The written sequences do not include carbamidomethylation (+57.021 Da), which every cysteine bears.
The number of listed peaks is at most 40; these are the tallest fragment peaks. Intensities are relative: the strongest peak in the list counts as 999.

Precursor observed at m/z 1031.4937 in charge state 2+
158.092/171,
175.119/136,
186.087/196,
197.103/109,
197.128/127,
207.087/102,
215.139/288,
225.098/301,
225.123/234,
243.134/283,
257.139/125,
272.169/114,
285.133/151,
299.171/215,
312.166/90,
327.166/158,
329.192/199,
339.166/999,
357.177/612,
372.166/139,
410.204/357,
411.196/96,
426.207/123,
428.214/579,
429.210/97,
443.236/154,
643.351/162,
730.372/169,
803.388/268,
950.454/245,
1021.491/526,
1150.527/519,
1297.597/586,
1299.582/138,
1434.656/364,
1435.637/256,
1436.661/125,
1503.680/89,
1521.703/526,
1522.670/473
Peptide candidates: {"ELNALSHFEAFCSLNGPR": "99%"}
Mods: only the fixed ones; Chemical formula: C90H136N26O28S; Theoretical neutral mass: 2060.9738 Da; Precursor mass error: -0.5 ppm; Bonds covered: 15 of 17; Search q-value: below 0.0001; Species: Proteus mirabilis; Measured neutral mass: 2060.973 Da
Ions assigned: [(175.119, "y1 +R"), (272.169, "y2 +P"), (329.192, "y3 +G"), (443.236, "y4 +N"), (643.351, "y6 +SL"), (803.388, "y7 +C"), (950.454, "y8 +F"), (1021.491, "y9 +A"), (1150.527, "y10 +E"), (1297.597, "y11 +F"), (1434.656, "y12 +H"), (1521.703, "y13 +S"), (243.134, "b2 +EL"), (357.177, "b3 +N"), (428.214, "b4 +A"), (158.092, "y1-NH3"), (312.166, "y3-NH3"), (426.207, "y4-NH3"), (1503.680, "y13-H2O"), (225.123, "b2-H2O"), (339.166, "b3-H2O"), (410.204, "b4-H2O"), (215.139, "a2"), (186.087, "internal NA"), (197.103, "internal SH-CO"), (207.087, "internal SH-H2O"), (225.098, "internal SH"), (257.139, "internal HF-CO"), (285.133, "internal HF"), (299.171, "internal LNA"), (372.166, "internal SHF")]

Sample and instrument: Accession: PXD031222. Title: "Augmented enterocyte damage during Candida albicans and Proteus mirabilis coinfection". The study covers Candida albicans and Proteus mirabilis HI4320. Digest: trypsin. Source instrument: Q Exactive HF.